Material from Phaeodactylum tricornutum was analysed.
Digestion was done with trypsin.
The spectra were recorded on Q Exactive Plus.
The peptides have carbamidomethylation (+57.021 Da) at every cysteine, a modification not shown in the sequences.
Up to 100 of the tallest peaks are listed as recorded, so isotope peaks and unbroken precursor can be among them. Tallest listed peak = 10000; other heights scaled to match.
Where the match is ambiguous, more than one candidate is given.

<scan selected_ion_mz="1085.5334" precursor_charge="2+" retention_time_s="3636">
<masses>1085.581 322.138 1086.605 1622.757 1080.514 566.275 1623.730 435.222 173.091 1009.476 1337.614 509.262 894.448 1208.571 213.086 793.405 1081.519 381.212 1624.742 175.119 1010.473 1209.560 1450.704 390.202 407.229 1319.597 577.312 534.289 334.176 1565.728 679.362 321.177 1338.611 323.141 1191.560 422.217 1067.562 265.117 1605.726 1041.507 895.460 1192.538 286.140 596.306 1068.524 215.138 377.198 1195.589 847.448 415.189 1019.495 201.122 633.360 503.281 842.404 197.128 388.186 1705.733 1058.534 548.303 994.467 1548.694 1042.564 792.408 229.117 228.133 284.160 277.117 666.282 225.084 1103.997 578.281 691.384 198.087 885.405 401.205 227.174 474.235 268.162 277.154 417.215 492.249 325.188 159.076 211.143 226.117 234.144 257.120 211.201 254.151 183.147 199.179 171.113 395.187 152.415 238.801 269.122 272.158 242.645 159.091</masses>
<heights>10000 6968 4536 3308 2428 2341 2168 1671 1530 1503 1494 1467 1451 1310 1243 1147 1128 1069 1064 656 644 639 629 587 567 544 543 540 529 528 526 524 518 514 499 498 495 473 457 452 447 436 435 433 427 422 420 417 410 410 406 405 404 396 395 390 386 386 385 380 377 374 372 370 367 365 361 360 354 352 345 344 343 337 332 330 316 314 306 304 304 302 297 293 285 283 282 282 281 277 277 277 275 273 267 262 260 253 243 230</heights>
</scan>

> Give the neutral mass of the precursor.
That works out to 2169.052 Da: (m/z − 1.00728) × 2.

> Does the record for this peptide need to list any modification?
Negative.

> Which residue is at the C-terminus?
The residue is lysine (K).

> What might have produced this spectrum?
TGYLLGDLEQADTNLGSTSSK [99%]

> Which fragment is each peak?
b3: 322.138
y16: 1622.757
y11: 1080.514
y6: 566.275
b4: 435.222
y10: 1009.476
y13: 1337.614
y5: 509.262
y9: 894.448
y12: 1208.571
y8: 793.405
y11 isotope: 1081.519
y10 isotope: 1010.473
y14: 1450.704
a4: 407.229
y13-H2O: 1319.597
GYL internal: 334.176
y15: 1565.728
y7: 679.362
y3: 321.177
y13 isotope: 1338.611
b3 isotope: 323.141
y12-NH3: 1191.560
y4: 422.217
y16-NH3: 1605.726
LGD internal: 286.140
DL-CO internal: 201.122
b5: 548.303
y15-NH3: 1548.694
DL internal: 229.117
NL internal: 228.133
LL internal: 227.174
YL internal: 277.154
b4-H2O: 417.215
b2: 159.076
y2: 234.144
LL-CO internal: 199.179
LG internal: 171.113

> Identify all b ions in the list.
b2, b3, b4 and b5.

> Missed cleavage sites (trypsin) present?
No missed sites.

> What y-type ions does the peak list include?
y2, y3, y4, y5, y6, y7, y8, y9, y10, y11, y12, y13, y14, y15 and y16.

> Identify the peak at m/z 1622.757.
Peak at m/z 1622.757, assigned y16: the last 16 residues (GDLEQADTNLGSTSSK), charge 1+.